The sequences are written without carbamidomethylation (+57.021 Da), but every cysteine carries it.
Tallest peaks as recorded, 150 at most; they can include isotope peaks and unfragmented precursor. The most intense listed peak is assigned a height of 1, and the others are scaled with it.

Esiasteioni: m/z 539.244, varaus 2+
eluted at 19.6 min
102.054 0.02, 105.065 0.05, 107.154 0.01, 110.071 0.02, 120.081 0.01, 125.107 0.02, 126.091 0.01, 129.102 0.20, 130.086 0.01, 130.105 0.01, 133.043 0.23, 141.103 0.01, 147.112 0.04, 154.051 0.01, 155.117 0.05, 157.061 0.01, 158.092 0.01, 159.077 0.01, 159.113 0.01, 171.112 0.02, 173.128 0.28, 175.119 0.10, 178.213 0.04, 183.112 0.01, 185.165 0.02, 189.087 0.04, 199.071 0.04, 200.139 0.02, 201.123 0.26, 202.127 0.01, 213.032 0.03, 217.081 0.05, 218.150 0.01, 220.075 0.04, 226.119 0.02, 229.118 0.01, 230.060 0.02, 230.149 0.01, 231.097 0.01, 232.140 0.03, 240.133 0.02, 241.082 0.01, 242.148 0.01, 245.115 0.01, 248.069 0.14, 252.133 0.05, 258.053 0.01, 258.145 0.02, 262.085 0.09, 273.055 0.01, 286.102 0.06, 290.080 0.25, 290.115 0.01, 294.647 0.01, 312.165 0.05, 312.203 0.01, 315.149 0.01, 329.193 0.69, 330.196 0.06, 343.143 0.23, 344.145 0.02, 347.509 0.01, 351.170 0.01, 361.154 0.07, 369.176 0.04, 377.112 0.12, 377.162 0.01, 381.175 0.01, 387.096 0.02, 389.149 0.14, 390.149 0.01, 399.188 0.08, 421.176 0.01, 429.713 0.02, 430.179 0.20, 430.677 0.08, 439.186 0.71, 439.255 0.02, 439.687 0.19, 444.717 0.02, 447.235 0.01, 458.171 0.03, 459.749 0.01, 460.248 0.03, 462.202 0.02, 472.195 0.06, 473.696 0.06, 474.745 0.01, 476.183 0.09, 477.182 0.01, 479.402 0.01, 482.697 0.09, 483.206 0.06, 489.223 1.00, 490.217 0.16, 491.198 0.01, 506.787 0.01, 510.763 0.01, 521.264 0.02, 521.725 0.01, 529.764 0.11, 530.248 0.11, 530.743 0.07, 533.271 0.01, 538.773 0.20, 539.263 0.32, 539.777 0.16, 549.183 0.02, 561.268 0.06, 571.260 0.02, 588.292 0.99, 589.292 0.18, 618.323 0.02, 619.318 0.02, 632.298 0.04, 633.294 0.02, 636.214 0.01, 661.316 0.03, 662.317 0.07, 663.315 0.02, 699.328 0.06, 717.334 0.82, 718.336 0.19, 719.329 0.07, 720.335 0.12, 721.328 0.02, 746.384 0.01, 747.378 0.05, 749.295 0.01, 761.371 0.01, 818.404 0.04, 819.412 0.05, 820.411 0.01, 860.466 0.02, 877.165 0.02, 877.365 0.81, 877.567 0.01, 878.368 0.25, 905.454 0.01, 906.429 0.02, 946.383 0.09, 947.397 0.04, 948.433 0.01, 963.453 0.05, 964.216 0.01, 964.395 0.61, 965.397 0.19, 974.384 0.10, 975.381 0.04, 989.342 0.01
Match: LSCEVCPGR
Assignment confidence: confident
Modifications: only the fixed ones
Chemical formula: C42H72N14O15S2
Monoisotopic mass: 1076.4743 Da
Bonds covered: 8 of 8
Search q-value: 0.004
Measured neutral mass: 1076.473 Da
Residues whose order the peaks leave open: none
Fragment assignments:
- y1 +R, 175.119
- y2 +G, 232.140
- y3 +P, 329.193
- y4 +C, 489.223
- y4++, 245.115
- y5 +V, 588.292
- y5++, 294.647
- y6 +E, 717.334
- y7 +C, 877.365
- y7++, 439.186
- y8 +S, 964.395
- y8++, 482.697
- b2 +LS, 201.123
- b3 +C, 361.154
- b6 +EVC, 749.295
- y1-NH3, 158.092
- y3-NH3, 312.165
- y6-H2O, 699.328
- y7-H2O++, 430.179
- y8-H2O, 946.383
- y8-H2O++, 473.696
- b2-H2O, 183.112
- b3-H2O, 343.143
- a2, 173.128
- int(SC-CO), 220.075
- int(EV), 229.118
- int(SC-H2O), 230.060
- int(SC), 248.069
- int(CE-CO), 262.085
- int(CE), 290.080
- int(SCE), 377.112
- int(CEV), 389.149
- int(SCEV), 476.183
- int(CEVC), 549.183
- imm E, 102.054
- imm C(cam), 133.043
- b2 M+1, 202.127
- y3 M+1, 330.196
- b3-H2O M+1, 344.145
- int(CEV) M+1, 390.149
- y7-H2O++ M+1, 430.677
- y7++ M+1, 439.687
- int(SCEV) M+1, 477.182
- y8++ M+1, 483.206
- y5 M+1, 589.292
- y6 M+1, 718.336
- y6 M+2, 719.329
- y7 M+1, 878.368
- y8-H2O M+1, 947.397
- y8 M+1, 965.397

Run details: Sample details: run type: standard; material: synthetic tryptic peptide pool. Setup: Orbitrap Fusion ETD, HCD. These are synthetic peptides, not a digest.